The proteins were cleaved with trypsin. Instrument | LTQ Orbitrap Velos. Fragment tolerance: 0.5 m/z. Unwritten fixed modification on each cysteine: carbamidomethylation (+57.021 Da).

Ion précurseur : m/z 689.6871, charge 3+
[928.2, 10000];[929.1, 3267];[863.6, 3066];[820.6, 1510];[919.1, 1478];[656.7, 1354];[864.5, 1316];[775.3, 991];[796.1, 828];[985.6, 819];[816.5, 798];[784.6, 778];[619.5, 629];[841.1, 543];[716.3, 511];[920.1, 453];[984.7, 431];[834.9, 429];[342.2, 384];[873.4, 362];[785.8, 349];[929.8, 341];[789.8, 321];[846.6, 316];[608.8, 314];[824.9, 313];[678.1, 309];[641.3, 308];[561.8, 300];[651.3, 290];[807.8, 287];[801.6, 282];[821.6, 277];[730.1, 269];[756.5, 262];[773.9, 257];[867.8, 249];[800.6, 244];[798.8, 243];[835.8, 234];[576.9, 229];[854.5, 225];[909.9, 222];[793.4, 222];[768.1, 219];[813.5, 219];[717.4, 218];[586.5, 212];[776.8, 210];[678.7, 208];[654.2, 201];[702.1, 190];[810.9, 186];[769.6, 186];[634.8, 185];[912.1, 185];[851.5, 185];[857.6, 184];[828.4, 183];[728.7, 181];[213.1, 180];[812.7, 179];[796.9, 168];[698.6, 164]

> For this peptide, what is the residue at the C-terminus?
Arginine, R.

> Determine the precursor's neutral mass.
2066.039 Da. Working: subtract the proton mass 1.00728 from the m/z, then multiply by 3.

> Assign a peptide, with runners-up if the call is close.
1. VLEGTWIFYELPSYHGR: very strong

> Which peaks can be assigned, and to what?
342.2 b3; 656.7 y16+++; 716.3 y6; 717.4 y6 isotope; 775.3 y12-H2O++; 784.6 y12++; 834.9 y13++; 863.6 y14++; 928.2 y15++; 984.7 y16++

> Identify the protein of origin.
Gamma-crystallin S (Crygs, P0C5E9), residues 132 to 148.

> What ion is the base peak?
For m/z 928.2, the assignment is y15++: the last 15 residues (EGTWIFYELPSYHGR), charge 2+.